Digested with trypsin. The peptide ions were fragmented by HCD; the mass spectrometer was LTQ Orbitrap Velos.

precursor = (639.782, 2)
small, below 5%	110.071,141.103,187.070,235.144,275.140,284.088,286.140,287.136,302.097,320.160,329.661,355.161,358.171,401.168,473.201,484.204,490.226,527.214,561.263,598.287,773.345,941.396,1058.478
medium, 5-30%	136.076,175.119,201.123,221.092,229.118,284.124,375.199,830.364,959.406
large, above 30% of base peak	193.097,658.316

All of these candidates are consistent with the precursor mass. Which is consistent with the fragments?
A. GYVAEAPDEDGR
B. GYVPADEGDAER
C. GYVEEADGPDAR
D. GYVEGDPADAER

D
Matched ions (b and y): 5 for A, 7 for B, 6 for C and 12 for D.

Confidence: confident
Assignments: 136.076 -> imm(Y); 175.119 -> y1; 187.070 -> EG internal; 193.097 -> a2; 201.123 -> VE-CO internal; 221.092 -> b2; 229.118 -> VE internal; 284.088 -> EGD-H2O internal; 284.124 -> DPA internal; 286.140 -> VEG internal; 287.136 -> y2-NH3; 302.097 -> EGD internal; 320.160 -> b3; 329.661 -> y6 2+; 355.161 -> PADA internal; 358.171 -> y3-NH3; 375.199 -> y3; 401.168 -> VEGD internal; 473.201 -> y4-NH3; 484.204 -> PADAE internal; 490.226 -> y4; 561.263 -> y5; 658.316 -> y6; 773.345 -> y7; 830.364 -> y8; 941.396 -> y9-H2O; 959.406 -> y9; 1058.478 -> y10